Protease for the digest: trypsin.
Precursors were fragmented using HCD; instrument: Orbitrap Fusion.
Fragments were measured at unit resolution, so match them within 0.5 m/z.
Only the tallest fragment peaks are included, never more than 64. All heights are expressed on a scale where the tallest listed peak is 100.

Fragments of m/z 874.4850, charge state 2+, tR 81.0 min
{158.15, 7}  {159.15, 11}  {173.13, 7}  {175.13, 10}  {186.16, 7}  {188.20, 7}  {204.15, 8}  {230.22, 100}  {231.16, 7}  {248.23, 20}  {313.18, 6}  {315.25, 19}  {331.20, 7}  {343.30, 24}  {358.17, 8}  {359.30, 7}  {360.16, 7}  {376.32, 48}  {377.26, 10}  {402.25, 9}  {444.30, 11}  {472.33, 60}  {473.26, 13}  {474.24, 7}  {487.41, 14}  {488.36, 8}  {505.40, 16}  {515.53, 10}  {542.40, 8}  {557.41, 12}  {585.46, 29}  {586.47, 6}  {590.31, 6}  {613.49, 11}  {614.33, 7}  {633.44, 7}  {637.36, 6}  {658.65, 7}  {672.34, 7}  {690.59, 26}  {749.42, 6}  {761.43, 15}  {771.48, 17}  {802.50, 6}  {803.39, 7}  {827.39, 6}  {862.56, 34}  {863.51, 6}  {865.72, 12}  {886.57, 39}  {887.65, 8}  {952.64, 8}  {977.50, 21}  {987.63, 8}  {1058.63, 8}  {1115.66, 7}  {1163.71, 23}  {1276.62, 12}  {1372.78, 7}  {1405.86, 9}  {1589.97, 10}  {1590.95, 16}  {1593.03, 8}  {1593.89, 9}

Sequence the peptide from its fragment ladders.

The precursor at m/z 874.4850, charge 2+, has a neutral mass of 1746.955 Da.

The y ladder begins at 19.018 (water plus a proton) and is read from the C-terminus:
y1 376.32: +357.30 = K(+229.16)
y2 505.40: +129.08 = E
y3 633.44: +128.04 = Q
y4 690.59: +57.15 = G
y5 761.43: +70.84 = A
y6 862.56: +101.13 = T
y7 977.50: +114.94 = D
y8 1163.71: +186.21 = W
y9 1276.62: +112.91 = L/I
y10 1405.86: +129.24 = E
From the final y ion to the full peptide (MH+): 342.10 = L/I with the terminal +229.16

b series, N-terminal residue first, counted from a proton (1.007):
b1 343.30: +342.29 = L/I with the terminal +229.16
b2 472.33: +129.03 = E
b3 585.46: +113.13 = L/I
b4 771.48: +186.02 = W
b5 886.57: +115.09 = D
b6 987.63: +101.06 = T
b7 1058.63: +71.00 = A
b8 1115.66: +57.03 = G
b10 1372.78: +257.12 = possibly A + W, or C(+57.02) + P, or E + Q, or R + T (order not shown)
Difference between MH+ less water and the last b ion: 357.17 = K(+229.16)

The peptide comes out as [+229.1629]-LEIWDTAGQEK[+229.1629], calculated mass 1746.956 Da. The steps do not tell L from I, so the letters chosen there are not shown by the ladders.

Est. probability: 99%
Peak assignments: 159.15 immonium W | 315.25 a1 | 343.30 b1 | 376.32 y1 | 377.26 y1 iso1 | 444.30 a2 | 472.33 b2 | 473.26 b2 iso1 | 487.41 y2-H2O | 505.40 y2 | 557.41 a3 | 585.46 b3 | 586.47 b3 iso1 | 633.44 y3 | 672.34 y4-H2O | 690.59 y4 | 761.43 y5 | 771.48 b4 | 862.56 y6 | 863.51 y6 iso1 | 865.72 precursor-H2O++ | 886.57 b5 | 887.65 b5 iso1 | 977.50 y7 | 987.63 b6 | 1058.63 b7 | 1115.66 b8 | 1163.71 y8 | 1276.62 y9 | 1372.78 b10 | 1405.86 y10